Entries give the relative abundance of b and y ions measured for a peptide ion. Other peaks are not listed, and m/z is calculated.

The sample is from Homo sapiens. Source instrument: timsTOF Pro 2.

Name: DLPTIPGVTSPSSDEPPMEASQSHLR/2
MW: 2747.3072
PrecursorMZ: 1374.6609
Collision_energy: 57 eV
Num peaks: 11
512.29 999 y4
540.30 829 b5
637.36 570 b6
727.38 274 y6
793.45 599 b8
927.46 866 y8
981.53 584 b10
1252.61 163 y11
1252.64 474 b13
1367.67 289 b14
1496.71 496 b15

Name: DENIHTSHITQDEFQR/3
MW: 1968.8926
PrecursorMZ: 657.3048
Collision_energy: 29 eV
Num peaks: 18
450.25 539 y3
462.21 777 y7++
467.70 411 b8++
518.76 255 y8++
524.25 566 b9++
579.29 877 y4
609.26 433 b5
638.80 999 b11++
681.33 272 y11++
694.32 672 y5
749.86 649 y12++
797.34 433 b7
822.37 455 y6
923.42 472 y7
934.40 361 b8
1036.51 383 y8
1148.53 655 b10
1173.56 261 y9

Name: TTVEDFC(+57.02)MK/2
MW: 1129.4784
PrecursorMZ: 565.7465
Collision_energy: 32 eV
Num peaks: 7
278.15 408 y2
438.18 341 y3
585.25 312 y4
700.28 774 y5
829.32 999 y6
928.39 803 y7
1029.44 383 y8

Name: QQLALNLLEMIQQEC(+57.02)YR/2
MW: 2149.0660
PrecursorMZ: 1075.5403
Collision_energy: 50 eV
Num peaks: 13
257.12 551 b2
441.25 999 b4
498.21 707 y3
627.26 525 y4
668.37 130 b6
755.31 513 y5
781.46 636 b7
883.37 422 y6
996.46 65 y7
1127.50 298 y8
1154.62 675 b10
1369.62 493 y10
1482.71 350 y11

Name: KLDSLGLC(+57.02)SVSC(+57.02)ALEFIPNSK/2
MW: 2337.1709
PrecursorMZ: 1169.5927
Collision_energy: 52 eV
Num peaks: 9
445.24 999 y4
557.33 666 b5
705.39 293 y6
727.43 440 b7
834.44 429 y7
947.52 576 y8
1018.56 310 y9
1073.57 423 b10
1160.60 463 b11

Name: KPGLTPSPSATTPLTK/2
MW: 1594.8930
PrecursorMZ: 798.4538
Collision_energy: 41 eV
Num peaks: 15
396.26 485 b4
458.30 999 y4
497.31 213 b5
559.34 216 y5
660.39 294 y6
681.39 542 b7
865.48 386 b9
915.51 326 y9
936.51 315 b10
1037.56 457 b11
1099.60 421 y11
1138.61 269 b12
1200.65 248 y12
1348.75 103 b14
1370.75 237 y14

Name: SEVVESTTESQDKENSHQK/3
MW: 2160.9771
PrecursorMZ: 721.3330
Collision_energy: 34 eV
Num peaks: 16
316.15 999 b3
412.23 508 y3
499.26 688 y4
631.29 180 b6
715.83 726 y12++
742.35 655 y6
766.35 459 y13++
809.87 819 y14++
874.39 753 y15++
875.88 257 b16++
923.92 480 y16++
973.46 262 y17++
985.47 355 y8
1113.53 464 y9
1200.56 344 y10
1329.60 393 y11

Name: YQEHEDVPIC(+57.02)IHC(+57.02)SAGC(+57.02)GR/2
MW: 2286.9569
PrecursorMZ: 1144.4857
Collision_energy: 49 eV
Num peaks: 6
607.26 999 y6
802.30 607 b6
901.37 849 b7
904.35 72 y8
1017.44 229 y9
1177.47 457 y10

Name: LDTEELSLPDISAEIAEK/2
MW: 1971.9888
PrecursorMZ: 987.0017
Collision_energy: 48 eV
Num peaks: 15
347.19 999 y3
459.21 189 b4
460.28 622 y4
588.25 734 b5
589.32 391 y5
660.36 545 y6
701.34 740 b6
747.39 398 y7
788.37 545 b7
860.47 552 y8
975.50 259 y9
1072.55 782 y10
1185.64 531 y11
1272.67 580 y12
1514.79 405 y14